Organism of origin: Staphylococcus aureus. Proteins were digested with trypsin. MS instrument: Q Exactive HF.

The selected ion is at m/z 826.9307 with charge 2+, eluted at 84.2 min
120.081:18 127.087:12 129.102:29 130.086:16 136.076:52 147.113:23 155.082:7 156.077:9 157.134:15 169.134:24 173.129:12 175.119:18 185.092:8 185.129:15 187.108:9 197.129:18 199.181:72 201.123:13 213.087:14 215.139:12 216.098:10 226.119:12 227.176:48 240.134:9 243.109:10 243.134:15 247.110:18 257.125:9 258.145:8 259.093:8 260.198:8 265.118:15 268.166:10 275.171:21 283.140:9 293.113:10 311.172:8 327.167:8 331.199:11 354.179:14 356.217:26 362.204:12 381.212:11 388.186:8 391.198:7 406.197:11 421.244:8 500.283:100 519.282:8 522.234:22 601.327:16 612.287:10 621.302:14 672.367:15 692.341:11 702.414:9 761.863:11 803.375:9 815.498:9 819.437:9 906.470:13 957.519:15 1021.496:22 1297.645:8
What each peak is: 147.113 [y1 +K] | 275.171 [y3 +GA] | 500.283 [y5 +PQ] | 601.327 [y6 +T] | 672.367 [y7 +A] | 819.437 [y8 +F] | 906.470 [y9 +S] | 1021.496 [y10 +D] | 1297.645 [y12 +YI] | 227.176 [b2 +LI] | 356.217 [b3 +E] | 519.282 [b4 +Y] | 129.102 [y1-H2O] | 130.086 [y1-NH3] | 201.123 [y2-NH3] | 258.145 [y3-NH3] | 199.181 [a2] | 215.139 [int(IE-CO)] | 226.119 [int(PQ)] | 243.134 [int(IE)] | 257.125 [int(QGA)] | 265.118 [int(EY-CO)] | 283.140 [int(PQG)] | 293.113 [int(EY)] | 327.167 [int(TPQ)] | 354.179 [int(PQGA)] | 388.186 [int(IEY-H2O)] | 406.197 [int(IEY)] | 120.081 [immonium F] | 136.076 [immonium Y]
Hits:
- LIEYIDSFATPQGAK (firm)
PTMs: none; Molecular formula: C76H117N17O24; Precursor mass error: +0.7 ppm; Bond coverage: 11 of 14; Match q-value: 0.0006; Order not fixed by the main ion series: P11-Q12, G13-A14